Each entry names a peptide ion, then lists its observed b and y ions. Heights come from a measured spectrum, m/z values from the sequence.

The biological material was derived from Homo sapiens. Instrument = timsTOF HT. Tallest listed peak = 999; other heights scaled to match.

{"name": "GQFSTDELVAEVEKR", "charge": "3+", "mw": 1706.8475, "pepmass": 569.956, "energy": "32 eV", "msms": [[333.156, 999, "b3"], [366.206, 829, "y6^2"], [660.367, 800, "y5"], [830.473, 751, "y7"], [1187.627, 652, "y10"], [644.841, 638, "y11^2"], [688.357, 638, "y12^2"], [432.257, 631, "y3"], [731.405, 545, "y6"], [536.803, 489, "y9^2"], [761.891, 489, "y13^2"], [420.188, 475, "b4"], [303.214, 411, "y2"], [531.325, 340, "y4"], [878.389, 276, "b8"], [765.305, 262, "b7"], [943.557, 248, "y8"]]}

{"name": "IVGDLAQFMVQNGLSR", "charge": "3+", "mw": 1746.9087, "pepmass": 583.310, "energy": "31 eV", "msms": [[773.426, 999, "y7"], [844.456, 847, "b8"], [674.358, 803, "y6"], [904.467, 760, "y8"], [375.235, 695, "y3"]]}

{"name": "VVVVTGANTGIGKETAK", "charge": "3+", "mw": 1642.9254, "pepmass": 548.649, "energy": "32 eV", "msms": [[624.333, 999, "y13^2"], [723.402, 910, "y15^2"], [452.759, 708, "y9^2"], [545.299, 654, "y11^2"], [1018.553, 642, "y10"], [803.462, 547, "y8"], [1346.727, 547, "y14"], [448.240, 327, "y4"], [633.357, 327, "y6"], [573.809, 321, "y12^2"], [1247.659, 321, "y13"], [904.510, 274, "y9"]]}

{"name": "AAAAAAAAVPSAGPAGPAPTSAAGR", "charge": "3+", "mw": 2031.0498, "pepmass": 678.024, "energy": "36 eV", "msms": [[285.156, 999, "b4"], [730.384, 834, "y8"], [498.267, 747, "b7"], [478.251, 712, "y11^2"], [1109.570, 652, "y13"], [682.849, 556, "y16^2"], [659.347, 539, "y7"], [827.437, 513, "y9"], [1148.606, 486, "b15"], [526.778, 478, "y12^2"], [1052.548, 478, "y12"], [569.304, 452, "b8"], [356.193, 417, "b5"], [884.458, 365, "y10"], [427.230, 347, "b6"], [1364.692, 313, "y16"]]}

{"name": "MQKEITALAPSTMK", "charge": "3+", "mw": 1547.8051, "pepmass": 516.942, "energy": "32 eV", "msms": [[563.286, 999, "y5"], [282.147, 636, "y5^2"], [542.297, 545, "b10^2"], [818.444, 465, "y8"], [260.106, 356, "b2"], [802.413, 307, "b7"], [466.233, 284, "y4"], [517.244, 276, "b4"], [630.328, 261, "b5"], [388.201, 257, "b3"], [731.376, 231, "b6"], [379.201, 223, "y3"], [1032.576, 212, "y10"], [747.407, 166, "y7"], [634.323, 110, "y6"]]}

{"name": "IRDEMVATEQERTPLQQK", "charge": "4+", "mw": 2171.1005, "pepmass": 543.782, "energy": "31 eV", "msms": [[645.302, 999, "b5"], [679.357, 601, "y11^2"], [500.283, 551, "y8^2"], [764.410, 548, "y13^2"], [564.312, 529, "y9^2"], [275.171, 364, "y2"], [514.262, 358, "b4"], [714.876, 319, "y12^2"], [270.192, 302, "b2"], [385.219, 274, "b3"], [744.371, 271, "b6"], [885.446, 252, "b15^2"], [613.367, 249, "y5"], [870.516, 246, "y7"], [1127.617, 238, "y9"], [628.833, 232, "y10^2"], [815.408, 174, "b7"], [916.456, 160, "b8"], [999.558, 157, "y8"], [1045.498, 157, "b9"], [403.230, 101, "y3"]]}

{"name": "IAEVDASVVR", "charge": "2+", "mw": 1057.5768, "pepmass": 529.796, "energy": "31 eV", "msms": [[745.420, 999, "y7"], [945.500, 672, "y9"], [531.325, 657, "y5"], [314.171, 645, "b3"], [874.463, 607, "y8"], [274.187, 546, "y2"], [185.128, 476, "b2"], [413.239, 442, "b4"], [646.352, 411, "y6"], [373.256, 377, "y3"], [460.288, 230, "y4"], [686.336, 204, "b7"]]}

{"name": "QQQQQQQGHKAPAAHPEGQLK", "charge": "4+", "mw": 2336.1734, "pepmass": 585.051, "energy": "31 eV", "msms": [[336.190, 999, "y6^2"], [445.277, 633, "y4"], [513.242, 474, "b4"], [671.372, 395, "y6"], [1047.558, 352, "y10"], [574.320, 266, "y5"]]}

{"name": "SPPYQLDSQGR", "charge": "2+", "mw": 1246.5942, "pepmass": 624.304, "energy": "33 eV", "msms": [[562.258, 999, "y5"], [675.342, 584, "y6"], [686.351, 317, "b6"], [1063.517, 300, "y9"], [445.208, 284, "b4"], [966.464, 218, "y8"]]}

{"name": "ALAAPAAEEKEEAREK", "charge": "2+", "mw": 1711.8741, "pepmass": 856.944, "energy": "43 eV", "msms": [[566.330, 999, "b7"], [256.166, 683, "b3"], [1386.686, 658, "y12"], [1218.596, 607, "y10"], [503.294, 480, "y4"], [1018.516, 468, "y8"]]}

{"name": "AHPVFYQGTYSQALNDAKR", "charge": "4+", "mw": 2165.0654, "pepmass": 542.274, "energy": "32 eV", "msms": [[662.336, 999, "y12^2"], [583.302, 986, "y10^2"], [716.405, 790, "y6"], [422.211, 783, "b7^2"], [501.770, 777, "y9^2"], [900.436, 705, "b8"], [787.442, 692, "y7"], [374.251, 666, "y3"], [552.293, 640, "b5"], [715.356, 548, "b6"], [405.224, 457, "b4"], [489.278, 392, "y4"], [603.321, 385, "y5"], [1002.533, 366, "y9"], [915.501, 255, "y8"], [843.415, 144, "b7"]]}

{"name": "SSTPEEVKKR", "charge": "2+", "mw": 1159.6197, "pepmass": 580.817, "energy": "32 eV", "msms": [[431.309, 999, "y3"], [788.462, 999, "y6"], [631.257, 809, "b6"], [986.563, 735, "y8"], [986.515, 603, "b9"], [530.377, 520, "y4"], [659.420, 512, "y5"], [885.515, 330, "y7"]]}

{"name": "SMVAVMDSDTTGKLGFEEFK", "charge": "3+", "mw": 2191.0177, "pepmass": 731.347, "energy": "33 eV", "msms": [[294.181, 999, "y2"], [699.335, 778, "y5"], [937.946, 527, "y17^2"], [787.373, 492, "y14^2"], [756.356, 487, "y6"], [852.893, 447, "y15^2"], [662.300, 432, "b13^2"], [318.148, 371, "b3"], [729.859, 367, "y13^2"], [389.185, 326, "b4"], [820.887, 296, "b16^2"], [902.427, 276, "y16^2"], [1155.604, 251, "y10"]]}